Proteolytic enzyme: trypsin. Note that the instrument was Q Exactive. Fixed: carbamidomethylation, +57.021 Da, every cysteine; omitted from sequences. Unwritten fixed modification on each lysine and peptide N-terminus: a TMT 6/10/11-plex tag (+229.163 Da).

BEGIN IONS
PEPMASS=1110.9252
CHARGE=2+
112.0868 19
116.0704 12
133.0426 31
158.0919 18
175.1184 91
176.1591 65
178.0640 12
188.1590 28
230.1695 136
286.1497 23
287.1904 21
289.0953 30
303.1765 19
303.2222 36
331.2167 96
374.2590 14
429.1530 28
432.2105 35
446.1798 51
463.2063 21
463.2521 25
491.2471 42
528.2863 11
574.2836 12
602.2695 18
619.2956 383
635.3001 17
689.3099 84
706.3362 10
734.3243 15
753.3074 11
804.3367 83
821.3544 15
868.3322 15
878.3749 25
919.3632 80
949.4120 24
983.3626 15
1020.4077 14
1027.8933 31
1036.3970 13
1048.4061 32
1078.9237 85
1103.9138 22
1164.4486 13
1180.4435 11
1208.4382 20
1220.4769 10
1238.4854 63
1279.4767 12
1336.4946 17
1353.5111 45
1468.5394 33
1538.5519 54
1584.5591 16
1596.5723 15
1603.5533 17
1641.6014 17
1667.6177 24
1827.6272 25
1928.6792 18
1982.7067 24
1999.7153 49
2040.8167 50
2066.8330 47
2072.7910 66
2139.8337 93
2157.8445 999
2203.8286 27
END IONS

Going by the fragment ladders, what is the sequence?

The neutral mass calculated from the precursor m/z 1110.9252 and charge 2+ is 2219.836 Da.

Take water plus a proton (19.018) as the start and read the y series from the C-terminus:
y1 175.1184: +156.1006 = R
y2 303.1765: +128.0581 = Q
y3 463.2063: +160.0298 = C(+57.02)
y ion 619.2956: +156.0893 = a mass that would fit R, or G + V
y ion 734.3243: +115.0287 = D
y ion 821.3544: +87.0301 = S
y ion 878.3749: +57.0205 = G
y ion 949.4120: +71.0371 = A
y ion 1238.4854: +289.0734 = a mass that would fit C(+57.02) + E
y ion 1353.5111: +115.0257 = D
y ion 1468.5394: +115.0283 = D
The last y ion falls 752.30 short of MH+, which corresponds to a gap that this step does not resolve

b ladder (N-terminus first), start = proton (1.007):
b1 331.2167: +330.2094 = T with the terminal +229.16
b2 491.2471: +160.0304 = C(+57.02)
b4 753.3074: +262.0603 = a mass that would fit D + M(+15.99)
b5 868.3322: +115.0248 = D
b6 983.3626: +115.0304 = D

The steps fix TC(262.0603 Da)DD(289.0734 Da)AGSD(156.0893 Da)CQR, where a mass stands for residues that they leave open.

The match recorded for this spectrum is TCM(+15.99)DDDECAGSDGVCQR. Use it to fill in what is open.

262.0603: M(+15.99)D, 262.062 by calculation
289.0734: EC(+57.02), 289.073 by calculation
156.0893: GV, 156.090 by calculation
Total: 2219.839 Da calculated, 2219.836 Da from the precursor.

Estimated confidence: 99%
Fragment ions: y1 175.1184; y2 303.1765; y3 463.2063; y5 619.2956; y6 734.3243; y7 821.3544; y8 878.3749; y9 949.4120; y11 1238.4854; y12 1353.5111; y13 1468.5394; b1 331.2167; b2 491.2471; b4 753.3074; b5 868.3322; b6 983.3626; y1-NH3 158.0919; y2-NH3 286.1497; y3-NH3 446.1798; y5-NH3 602.2695; y11-H2O 1220.4769; y12-NH3 1336.4946; b3-CH4SO 574.2836; b4-CH4SO 689.3099; b5-CH4SO 804.3367; b6-CH4SO 919.3632; b7-CH4SO 1048.4061; b8-CH4SO 1208.4382; b9-CH4SO 1279.4767; b12-CH4SO 1538.5519; a1 303.2222; a2 463.2521; parent-CH4SO++ 1078.9237; int. CAG 289.0953; R-NH3 immonium 112.0868; C(cam) immonium 133.0426; intact tag 230.1695